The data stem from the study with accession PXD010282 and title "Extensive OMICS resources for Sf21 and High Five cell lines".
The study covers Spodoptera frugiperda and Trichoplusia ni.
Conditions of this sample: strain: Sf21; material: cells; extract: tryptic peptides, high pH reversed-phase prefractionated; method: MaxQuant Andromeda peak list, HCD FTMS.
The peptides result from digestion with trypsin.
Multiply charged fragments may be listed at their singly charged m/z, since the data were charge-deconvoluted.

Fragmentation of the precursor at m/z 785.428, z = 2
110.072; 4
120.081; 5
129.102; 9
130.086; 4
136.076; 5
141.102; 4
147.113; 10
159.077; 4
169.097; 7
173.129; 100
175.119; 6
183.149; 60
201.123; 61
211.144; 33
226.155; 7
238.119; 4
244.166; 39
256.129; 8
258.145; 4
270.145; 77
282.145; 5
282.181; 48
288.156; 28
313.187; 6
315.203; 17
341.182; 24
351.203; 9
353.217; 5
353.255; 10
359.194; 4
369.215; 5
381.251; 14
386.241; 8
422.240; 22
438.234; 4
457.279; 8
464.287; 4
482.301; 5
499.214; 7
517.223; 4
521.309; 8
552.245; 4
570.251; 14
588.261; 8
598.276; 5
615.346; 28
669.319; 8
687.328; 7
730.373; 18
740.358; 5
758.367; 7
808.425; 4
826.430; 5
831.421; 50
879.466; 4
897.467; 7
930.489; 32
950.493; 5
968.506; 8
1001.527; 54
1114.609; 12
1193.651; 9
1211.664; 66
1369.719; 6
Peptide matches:
- SISAPIAVTN(+0.98)GTAAAPK 0.99
Formula: C68H116N18O24 | Calculated monoisotopic mass: 1568.8410 Da | Bond coverage: 14 of 16 | Observed mass: 1568.841 Da
Explained peaks: 147.113 -> y1; 244.166 -> y2; 315.203 -> y3; 386.241 -> y4; 457.279 -> y5; 615.346 -> y7; 730.373 -> y8; 831.421 -> y9; 930.489 -> y10; 1001.527 -> y11; 1114.609 -> y12; 1211.664 -> y13; 201.123 -> b2; 288.156 -> b3; 359.194 -> b4; 129.102 -> y1-H2O; 130.086 -> y1-NH3; 226.155 -> y2-H2O; 369.215 -> y4-NH3; 1193.651 -> y13-H2O; 270.145 -> b3-H2O; 341.182 -> b4-H2O; 438.234 -> b5-H2O; 173.129 -> a2; 141.102 -> int AP-CO; 159.077 -> int SA; 169.097 -> int AP; 183.149 -> int PI-CO; 211.144 -> int PI; 238.119 -> int SAP-H2O; 256.129 -> int SAP; 282.181 -> int API; 353.217 -> int APIA; 381.251 -> int PIAV; 482.301 -> int PIAVT